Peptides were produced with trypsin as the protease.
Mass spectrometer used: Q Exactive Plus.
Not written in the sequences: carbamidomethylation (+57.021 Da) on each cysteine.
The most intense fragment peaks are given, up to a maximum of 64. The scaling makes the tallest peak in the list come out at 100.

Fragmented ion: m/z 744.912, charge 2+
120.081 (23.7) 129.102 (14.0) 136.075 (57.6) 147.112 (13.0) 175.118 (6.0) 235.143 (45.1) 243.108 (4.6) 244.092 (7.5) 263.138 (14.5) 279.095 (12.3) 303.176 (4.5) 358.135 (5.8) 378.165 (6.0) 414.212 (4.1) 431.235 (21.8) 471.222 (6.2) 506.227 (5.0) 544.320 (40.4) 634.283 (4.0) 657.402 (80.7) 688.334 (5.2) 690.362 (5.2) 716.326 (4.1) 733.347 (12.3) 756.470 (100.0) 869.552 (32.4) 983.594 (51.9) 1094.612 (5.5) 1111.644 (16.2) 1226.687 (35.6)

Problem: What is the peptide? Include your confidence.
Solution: {"VYDQNLVIIQQR": "almost certain, 99%"}

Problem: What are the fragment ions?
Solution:
| m/z | ion |
|---|---|
| 136.075 | immonium Y |
| 175.118 | y1 |
| 235.143 | a2 |
| 243.108 | int QN |
| 244.092 | int DQ |
| 263.138 | b2 |
| 279.095 | int YD |
| 303.176 | y2 |
| 358.135 | int DQN |
| 378.165 | b3 |
| 414.212 | y3-NH3 |
| 431.235 | y3 |
| 471.222 | int DQNL |
| 506.227 | b4 |
| 544.320 | y4 |
| 657.402 | y5 |
| 716.326 | b6-NH3 |
| 733.347 | b6 |
| 756.470 | y6 |
| 869.552 | y7 |
| 983.594 | y8 |
| 1111.644 | y9 |
| 1226.687 | y10 |

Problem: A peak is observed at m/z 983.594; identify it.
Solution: m/z 983.594 is labelled y8, which refers to the last 8 residues (NLVIIQQR), charge 1+.

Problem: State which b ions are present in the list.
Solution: b2, b3, b4 and b6.